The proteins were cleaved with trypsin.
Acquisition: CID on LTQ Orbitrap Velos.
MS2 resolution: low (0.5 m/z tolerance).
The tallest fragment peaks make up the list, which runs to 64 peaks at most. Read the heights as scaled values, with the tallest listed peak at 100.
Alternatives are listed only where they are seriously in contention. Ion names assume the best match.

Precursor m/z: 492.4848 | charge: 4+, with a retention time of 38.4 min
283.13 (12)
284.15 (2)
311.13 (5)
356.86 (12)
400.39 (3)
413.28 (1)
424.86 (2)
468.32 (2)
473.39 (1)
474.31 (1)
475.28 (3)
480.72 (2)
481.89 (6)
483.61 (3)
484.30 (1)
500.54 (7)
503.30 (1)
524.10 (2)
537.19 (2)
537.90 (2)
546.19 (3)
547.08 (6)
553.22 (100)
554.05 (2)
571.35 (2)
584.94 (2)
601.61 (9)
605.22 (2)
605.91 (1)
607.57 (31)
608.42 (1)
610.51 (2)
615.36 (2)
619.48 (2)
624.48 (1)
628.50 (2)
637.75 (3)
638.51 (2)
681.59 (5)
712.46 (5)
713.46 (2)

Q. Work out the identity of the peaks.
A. 468.32 (y4); 615.36 (y5); 712.46 (y6); 356.86 (y6²⁺); 681.59 (y13²⁺); 553.22 (y16³⁺); 607.57 (y17³⁺); 311.13 (b2); 601.61 (y17-H2O³⁺); 283.13 (a2); 713.46 (y6 13C)

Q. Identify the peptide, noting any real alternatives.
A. FYSAHGGGVEYSPFGHVR
Confidence: confident, 99%